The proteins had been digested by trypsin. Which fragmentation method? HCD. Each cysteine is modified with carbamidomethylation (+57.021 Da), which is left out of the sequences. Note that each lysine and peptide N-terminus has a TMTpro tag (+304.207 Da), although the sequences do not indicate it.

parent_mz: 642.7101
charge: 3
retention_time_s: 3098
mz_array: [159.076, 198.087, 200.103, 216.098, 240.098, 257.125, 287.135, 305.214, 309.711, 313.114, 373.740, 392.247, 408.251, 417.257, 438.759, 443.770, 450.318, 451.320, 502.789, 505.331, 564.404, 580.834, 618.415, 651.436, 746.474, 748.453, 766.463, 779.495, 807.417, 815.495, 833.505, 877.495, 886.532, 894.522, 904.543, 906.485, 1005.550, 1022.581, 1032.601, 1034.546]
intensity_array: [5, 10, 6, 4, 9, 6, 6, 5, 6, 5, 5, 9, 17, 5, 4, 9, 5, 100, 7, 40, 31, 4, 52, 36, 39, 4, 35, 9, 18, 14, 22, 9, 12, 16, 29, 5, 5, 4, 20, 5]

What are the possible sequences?
  SIIQSAQQDSIK [99%]

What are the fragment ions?
159.076 internal SA
198.087 internal QS-18
200.103 internal AQ
216.098 internal QS
257.125 internal QQ
287.135 internal QSA
305.214 whole tag
392.247 b1
438.759 y5-18^2+
451.320 y1
502.789 y6-18^2+
505.331 b2
564.404 y2
618.415 b3
651.436 y3
746.474 b4
748.453 y4-18
766.463 y4
815.495 b5-18
833.505 b5
877.495 y5-17
886.532 b6-18
894.522 y5
904.543 b6
1005.550 y6-17
1022.581 y6
1032.601 b7

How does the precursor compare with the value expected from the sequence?
The error is +0.3 ppm, given a calculated m/z of 642.7099.

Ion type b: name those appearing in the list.
b1, b2, b3, b4, b5, b6 and b7.

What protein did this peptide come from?
Stalled ribosome sensor GCN1 (Gcn1, E9PVA8), residues 777 to 788.

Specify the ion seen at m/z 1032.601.
Peak m/z 1032.601 -> b7: the first 7 residues (SIIQSAQ), charge 1+.